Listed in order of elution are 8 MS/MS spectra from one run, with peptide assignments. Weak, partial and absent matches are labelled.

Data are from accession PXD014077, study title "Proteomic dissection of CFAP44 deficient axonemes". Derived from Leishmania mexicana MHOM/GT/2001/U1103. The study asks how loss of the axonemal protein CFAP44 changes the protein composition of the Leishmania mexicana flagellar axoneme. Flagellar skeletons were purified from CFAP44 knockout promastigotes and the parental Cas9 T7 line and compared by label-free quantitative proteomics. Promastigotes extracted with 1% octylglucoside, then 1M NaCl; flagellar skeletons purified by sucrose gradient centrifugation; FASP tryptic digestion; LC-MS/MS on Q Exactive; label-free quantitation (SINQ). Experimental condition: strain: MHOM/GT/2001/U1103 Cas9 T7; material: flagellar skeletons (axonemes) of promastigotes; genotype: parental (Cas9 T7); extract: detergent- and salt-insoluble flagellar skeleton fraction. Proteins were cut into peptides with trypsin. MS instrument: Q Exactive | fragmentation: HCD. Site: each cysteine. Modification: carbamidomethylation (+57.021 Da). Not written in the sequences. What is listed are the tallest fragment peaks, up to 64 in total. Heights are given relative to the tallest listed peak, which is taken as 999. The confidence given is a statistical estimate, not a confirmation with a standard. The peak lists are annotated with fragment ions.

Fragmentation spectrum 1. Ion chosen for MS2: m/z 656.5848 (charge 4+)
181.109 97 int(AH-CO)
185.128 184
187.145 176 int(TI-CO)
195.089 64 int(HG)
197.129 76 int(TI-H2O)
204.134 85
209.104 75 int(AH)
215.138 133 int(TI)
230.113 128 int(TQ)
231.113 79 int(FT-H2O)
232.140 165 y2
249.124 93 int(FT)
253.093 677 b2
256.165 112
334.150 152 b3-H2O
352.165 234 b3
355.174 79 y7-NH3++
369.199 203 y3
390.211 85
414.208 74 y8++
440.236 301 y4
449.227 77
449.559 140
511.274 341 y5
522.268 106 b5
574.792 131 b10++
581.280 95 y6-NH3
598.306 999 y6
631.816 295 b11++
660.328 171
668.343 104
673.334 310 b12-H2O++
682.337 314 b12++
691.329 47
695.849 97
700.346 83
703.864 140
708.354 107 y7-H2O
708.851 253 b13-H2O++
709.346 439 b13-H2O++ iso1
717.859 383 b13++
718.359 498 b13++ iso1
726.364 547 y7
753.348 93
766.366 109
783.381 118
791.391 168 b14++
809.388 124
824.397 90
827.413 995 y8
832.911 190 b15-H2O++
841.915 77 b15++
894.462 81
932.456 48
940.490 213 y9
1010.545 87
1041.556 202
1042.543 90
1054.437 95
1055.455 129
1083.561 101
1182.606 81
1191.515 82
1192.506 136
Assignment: HDVGLLRNENNTAFTITQSAAHGR picked at isotope +1 (confidence 99%)
Theoretical neutral mass: 2621.3059 Da | Protein match: Uncharacterized protein (LMXM_14_0120, E9APK6)

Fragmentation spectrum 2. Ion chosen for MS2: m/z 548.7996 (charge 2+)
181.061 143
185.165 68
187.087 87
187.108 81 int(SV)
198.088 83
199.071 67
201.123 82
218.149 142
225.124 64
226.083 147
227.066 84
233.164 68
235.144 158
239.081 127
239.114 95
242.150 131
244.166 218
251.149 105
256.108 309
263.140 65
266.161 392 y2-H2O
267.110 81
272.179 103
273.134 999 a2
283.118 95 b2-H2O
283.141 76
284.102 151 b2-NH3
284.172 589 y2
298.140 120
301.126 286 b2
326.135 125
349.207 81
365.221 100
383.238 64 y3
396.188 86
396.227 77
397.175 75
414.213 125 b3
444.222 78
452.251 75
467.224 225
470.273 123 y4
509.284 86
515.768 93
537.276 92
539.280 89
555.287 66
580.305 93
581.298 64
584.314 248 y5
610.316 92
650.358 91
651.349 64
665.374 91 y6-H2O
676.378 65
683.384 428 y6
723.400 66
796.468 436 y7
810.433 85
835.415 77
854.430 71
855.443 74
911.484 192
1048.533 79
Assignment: NWIVNSVHK (confidence 99%)
Theoretical neutral mass: 1095.5825 Da

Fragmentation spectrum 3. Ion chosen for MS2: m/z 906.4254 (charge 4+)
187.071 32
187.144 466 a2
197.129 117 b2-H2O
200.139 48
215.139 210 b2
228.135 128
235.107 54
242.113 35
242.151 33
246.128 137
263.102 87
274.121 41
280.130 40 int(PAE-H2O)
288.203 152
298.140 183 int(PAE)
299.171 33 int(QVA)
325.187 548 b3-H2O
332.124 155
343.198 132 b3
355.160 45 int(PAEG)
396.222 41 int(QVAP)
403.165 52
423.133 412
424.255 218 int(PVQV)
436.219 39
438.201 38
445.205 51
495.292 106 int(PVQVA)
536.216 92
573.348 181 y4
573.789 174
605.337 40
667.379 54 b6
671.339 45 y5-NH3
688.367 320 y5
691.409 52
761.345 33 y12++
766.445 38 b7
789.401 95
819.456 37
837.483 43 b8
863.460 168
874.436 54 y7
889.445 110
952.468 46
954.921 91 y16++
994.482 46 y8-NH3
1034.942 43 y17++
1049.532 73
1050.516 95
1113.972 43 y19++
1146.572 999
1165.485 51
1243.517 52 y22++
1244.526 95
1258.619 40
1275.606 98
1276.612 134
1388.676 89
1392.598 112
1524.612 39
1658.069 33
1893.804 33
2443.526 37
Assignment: TLQPVQVAPAEGTTGTCGCAVYESMHADDELRR picked at isotope +3 (confidence 90%)
Theoretical neutral mass: 3618.6501 Da | Protein match: Protein kinase domain-containing protein (LMXM_31_0250, E9B2E6)

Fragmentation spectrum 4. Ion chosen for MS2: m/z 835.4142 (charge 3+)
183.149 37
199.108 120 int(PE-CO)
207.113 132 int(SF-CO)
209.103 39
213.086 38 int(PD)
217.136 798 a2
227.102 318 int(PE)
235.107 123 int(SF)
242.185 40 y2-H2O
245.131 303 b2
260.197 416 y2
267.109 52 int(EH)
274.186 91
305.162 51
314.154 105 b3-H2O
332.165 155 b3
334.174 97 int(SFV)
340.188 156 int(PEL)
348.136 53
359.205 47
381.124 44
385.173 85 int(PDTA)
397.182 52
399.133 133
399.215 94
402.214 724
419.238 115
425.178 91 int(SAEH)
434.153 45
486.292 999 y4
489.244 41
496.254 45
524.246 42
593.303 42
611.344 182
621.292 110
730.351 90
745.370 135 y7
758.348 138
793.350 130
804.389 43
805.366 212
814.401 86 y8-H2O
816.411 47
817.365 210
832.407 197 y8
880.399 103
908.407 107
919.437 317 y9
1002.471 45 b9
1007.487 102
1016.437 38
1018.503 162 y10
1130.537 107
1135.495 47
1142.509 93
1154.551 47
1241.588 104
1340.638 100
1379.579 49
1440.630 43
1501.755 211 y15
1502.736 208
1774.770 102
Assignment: LMSFVSAEHPDTAVVSSGSDPELK picked at isotope +1 (confidence 90%)
Theoretical neutral mass: 2502.1948 Da | Protein match: Uncharacterized protein (LMXM_16_0360, E9AQJ3)

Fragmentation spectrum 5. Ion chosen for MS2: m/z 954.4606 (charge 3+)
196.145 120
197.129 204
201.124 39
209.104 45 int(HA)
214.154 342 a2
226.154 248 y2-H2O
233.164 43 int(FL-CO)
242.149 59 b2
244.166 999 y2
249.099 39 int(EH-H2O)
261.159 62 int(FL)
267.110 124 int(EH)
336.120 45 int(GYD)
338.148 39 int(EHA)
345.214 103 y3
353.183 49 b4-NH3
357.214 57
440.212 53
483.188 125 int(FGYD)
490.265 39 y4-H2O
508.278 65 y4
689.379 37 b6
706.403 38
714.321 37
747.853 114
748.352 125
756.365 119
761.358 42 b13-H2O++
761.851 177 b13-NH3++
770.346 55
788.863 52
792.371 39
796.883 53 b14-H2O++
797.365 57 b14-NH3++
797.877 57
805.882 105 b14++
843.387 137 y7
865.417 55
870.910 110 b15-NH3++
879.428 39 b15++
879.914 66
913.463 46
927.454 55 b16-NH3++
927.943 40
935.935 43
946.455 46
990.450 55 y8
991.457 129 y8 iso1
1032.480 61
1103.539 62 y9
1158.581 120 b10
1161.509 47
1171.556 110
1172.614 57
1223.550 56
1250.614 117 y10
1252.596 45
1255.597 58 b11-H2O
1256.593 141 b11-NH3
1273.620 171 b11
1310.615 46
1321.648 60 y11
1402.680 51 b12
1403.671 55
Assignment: QIGAYRKPEDDEHAFLFGYDYTPK picked at isotope +1 (confidence 99%)
Theoretical neutral mass: 2859.3504 Da | Protein match: Uncharacterized protein (LMXM_15_0590, E9AQ56)

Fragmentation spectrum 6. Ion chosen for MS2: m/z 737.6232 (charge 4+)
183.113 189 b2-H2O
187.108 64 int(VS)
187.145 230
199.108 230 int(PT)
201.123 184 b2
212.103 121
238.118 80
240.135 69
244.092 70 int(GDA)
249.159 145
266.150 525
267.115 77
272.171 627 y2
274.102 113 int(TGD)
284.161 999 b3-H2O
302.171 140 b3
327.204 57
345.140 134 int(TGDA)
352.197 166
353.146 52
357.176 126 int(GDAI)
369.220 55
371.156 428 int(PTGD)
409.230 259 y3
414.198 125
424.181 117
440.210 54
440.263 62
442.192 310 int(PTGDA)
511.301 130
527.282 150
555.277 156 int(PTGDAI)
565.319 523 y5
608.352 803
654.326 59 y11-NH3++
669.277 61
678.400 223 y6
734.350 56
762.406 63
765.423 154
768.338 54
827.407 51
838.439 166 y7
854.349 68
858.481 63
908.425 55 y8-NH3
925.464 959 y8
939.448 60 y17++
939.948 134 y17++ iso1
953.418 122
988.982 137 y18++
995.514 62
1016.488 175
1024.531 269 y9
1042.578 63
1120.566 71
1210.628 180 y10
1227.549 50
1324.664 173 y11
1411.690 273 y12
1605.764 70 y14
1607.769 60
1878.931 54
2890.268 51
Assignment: LSTLPTGDAIVSGQGHSNWVSCIGVHPR picked at isotope +2 (confidence 99%)
Theoretical neutral mass: 2944.4614 Da | Protein match: Uncharacterized protein (LMXM_18_0470, E9ARI4)

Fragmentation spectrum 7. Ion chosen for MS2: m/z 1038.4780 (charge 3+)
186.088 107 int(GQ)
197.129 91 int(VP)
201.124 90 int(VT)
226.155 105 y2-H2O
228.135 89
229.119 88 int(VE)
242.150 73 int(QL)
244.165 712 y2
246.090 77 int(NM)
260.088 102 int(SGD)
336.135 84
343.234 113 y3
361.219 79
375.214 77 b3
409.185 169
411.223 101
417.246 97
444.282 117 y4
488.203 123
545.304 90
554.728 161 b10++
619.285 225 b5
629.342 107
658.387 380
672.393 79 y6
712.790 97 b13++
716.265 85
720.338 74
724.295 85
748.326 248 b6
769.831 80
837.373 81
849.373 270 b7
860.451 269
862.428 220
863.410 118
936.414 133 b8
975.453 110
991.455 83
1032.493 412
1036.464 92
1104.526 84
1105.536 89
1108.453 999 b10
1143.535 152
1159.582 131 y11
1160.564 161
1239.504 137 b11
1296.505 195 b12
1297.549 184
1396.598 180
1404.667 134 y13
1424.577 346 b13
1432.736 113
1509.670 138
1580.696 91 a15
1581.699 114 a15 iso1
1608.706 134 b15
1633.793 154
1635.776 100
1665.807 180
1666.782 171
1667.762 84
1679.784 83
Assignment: AFREDETSGDMGQLAVNMDDSAVEVTVPK picked at isotope +2 (confidence 95%)
Theoretical neutral mass: 3110.4172 Da

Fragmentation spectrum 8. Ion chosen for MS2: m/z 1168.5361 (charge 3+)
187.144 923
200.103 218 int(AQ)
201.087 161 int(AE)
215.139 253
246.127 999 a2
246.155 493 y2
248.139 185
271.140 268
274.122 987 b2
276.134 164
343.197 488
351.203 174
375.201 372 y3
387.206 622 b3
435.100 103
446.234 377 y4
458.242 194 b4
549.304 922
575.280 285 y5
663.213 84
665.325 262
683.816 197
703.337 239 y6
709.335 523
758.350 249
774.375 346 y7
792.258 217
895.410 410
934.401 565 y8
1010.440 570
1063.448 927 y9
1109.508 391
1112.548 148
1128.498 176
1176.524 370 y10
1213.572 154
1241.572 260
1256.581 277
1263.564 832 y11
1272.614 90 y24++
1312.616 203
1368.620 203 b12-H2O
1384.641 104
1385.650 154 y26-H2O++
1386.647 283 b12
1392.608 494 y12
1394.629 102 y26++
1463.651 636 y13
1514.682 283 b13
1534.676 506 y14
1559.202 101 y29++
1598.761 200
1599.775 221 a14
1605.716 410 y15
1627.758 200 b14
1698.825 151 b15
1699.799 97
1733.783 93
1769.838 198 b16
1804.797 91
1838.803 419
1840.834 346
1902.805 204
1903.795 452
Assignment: CLLAEEEDARAQQIAAQ[Deamidated]AAAESLECAQEAEAR (confidence 60%); alternatively CLLAEEEDARAQQ[Deamidated]IAAQAAAESLECAQEAEAR (confidence 20%)
Protein match: Adenylate kinase (LMXM_13_1350, E9APF9)